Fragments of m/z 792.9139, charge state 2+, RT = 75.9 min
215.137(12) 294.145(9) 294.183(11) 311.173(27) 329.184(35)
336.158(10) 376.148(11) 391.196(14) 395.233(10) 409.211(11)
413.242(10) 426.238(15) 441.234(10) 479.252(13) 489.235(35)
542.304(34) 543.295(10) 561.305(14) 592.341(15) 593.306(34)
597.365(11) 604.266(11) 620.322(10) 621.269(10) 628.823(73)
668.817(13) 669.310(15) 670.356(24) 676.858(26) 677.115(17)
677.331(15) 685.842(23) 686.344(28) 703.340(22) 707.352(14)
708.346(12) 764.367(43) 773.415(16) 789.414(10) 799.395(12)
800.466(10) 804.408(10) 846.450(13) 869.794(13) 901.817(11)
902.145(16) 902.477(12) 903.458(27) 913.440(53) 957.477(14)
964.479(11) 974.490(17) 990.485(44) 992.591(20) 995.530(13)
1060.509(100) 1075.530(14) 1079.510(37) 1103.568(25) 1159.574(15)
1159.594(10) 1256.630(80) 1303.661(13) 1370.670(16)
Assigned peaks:
  294.183 y2 +FK
  395.233 y3 +T
  542.304 y4 +F
  670.356 y5 +Q
  799.395 y6 +E
  913.440 y7 +N
  1060.509 y8 +F
  1159.574 y9 +V
  1256.630 y10 +P
  628.823 y10++
  1370.670 y11 +N
  685.842 y11++
  215.137 b2 +TL
  329.184 b3 +N
  426.238 b4 +P
  391.196 y6-H2O++
  677.331 y11-NH3++
  311.173 b3-H2O
  409.211 b4-NH3
  686.344 y11++ 13C
Possible identities:
1. TLNPVFNEQFTFK	0.99
Mass error: +9.4 ppm
Matched intensity: 45%
Bonds covered: 10 of 12
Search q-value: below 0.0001
Order taken from the database: T1-L2, F12-K13

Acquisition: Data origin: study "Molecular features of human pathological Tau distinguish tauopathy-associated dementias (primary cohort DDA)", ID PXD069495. This sample is of Homo sapiens origin. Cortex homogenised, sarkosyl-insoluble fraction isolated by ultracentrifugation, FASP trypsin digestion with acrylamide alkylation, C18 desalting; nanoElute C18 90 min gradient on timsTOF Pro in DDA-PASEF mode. The sample: material: cerebral cortex; clinical group: Alzheimer disease; extract: sarkosyl-insoluble fraction. The peptides result from digestion with trypsin. Instrument = timsTOF Pro.